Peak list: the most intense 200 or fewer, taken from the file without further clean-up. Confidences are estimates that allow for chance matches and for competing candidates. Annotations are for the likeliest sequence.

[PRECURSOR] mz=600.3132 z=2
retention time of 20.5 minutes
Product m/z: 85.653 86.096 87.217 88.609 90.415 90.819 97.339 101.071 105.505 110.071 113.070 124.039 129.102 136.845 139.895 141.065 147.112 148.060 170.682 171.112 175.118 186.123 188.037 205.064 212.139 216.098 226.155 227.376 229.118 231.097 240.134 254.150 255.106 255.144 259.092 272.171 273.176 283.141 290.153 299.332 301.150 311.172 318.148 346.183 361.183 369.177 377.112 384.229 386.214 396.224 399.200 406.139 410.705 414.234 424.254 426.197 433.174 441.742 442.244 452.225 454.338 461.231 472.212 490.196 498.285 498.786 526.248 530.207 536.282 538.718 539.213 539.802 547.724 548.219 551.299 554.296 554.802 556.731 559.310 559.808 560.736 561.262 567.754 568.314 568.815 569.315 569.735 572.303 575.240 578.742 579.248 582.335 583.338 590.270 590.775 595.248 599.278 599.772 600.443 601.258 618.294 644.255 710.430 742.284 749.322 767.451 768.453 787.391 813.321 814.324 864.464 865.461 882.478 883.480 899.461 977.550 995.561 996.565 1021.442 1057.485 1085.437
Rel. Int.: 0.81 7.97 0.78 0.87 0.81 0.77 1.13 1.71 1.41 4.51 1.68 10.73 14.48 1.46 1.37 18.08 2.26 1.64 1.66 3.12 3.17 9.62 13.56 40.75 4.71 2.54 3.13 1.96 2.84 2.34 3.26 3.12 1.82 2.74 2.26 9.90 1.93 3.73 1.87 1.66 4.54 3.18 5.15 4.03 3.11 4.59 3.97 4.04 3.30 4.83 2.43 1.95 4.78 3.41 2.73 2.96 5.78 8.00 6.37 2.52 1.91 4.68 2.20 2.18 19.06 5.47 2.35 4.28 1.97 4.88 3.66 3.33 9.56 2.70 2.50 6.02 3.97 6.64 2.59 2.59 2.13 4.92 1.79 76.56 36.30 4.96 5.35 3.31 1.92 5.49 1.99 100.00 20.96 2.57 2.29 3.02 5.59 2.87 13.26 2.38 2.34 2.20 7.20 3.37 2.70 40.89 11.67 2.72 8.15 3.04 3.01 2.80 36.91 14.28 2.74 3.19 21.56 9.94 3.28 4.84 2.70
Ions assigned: y1 at 175.118, y2 at 272.171, y3 at 386.214, y5 at 582.335, y6 at 710.430, y7 at 767.451, y7^2 at 384.229, y8 at 882.478, y8^2 at 441.742, y9 at 995.561, y9^2 at 498.285, b2 at 205.064, b3 at 318.148, b4 at 433.174, b5 at 490.196, b6 at 618.294, y2-17 at 255.144, y8-18 at 864.464, y9-18 at 977.550, b2-64 at 141.065, b3-64 at 254.150, b4-64 at 369.177, b5-64 at 426.197, b6-64 at 554.296, b8-17^2 at 399.200, a3 at 290.153, p-64^2 at 568.314, int GK at 186.123, int KP at 226.155, int ID at 229.118, int DGK at 301.150, int PVN at 311.172, int IDGK at 414.234, immonium L/I at 86.096, y2 M+1 at 273.176, y8^2 M+1 at 442.244, y9^2 M+1 at 498.786, p-64^2 M+1 at 568.815, p-64^2 M+2 at 569.315, y5 M+1 at 583.338, y7 M+1 at 768.453, y8-18 M+1 at 865.461, y8 M+1 at 883.480, y9 M+1 at 996.565
Call: GM[+15.9949]IDGKPVNPR
Estimated confidence: secure, 99%
PTMs: oxidation on M2
Formula: C50H86N16O16S
Precursor mass error: -0.8 ppm
Share of listed intensity explained: 68%
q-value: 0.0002
Measured neutral mass: 1198.612 Da
Peptide ends: one end was not made by the enzyme
Residues whose order the peaks leave open: G1-M2, P7-V8

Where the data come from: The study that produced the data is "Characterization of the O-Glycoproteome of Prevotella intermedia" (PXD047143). Sample from Prevotella intermedia ATCC 25611 = DSM 20706. The digestion used trypsin. The instrument used was Orbitrap Fusion Lumos.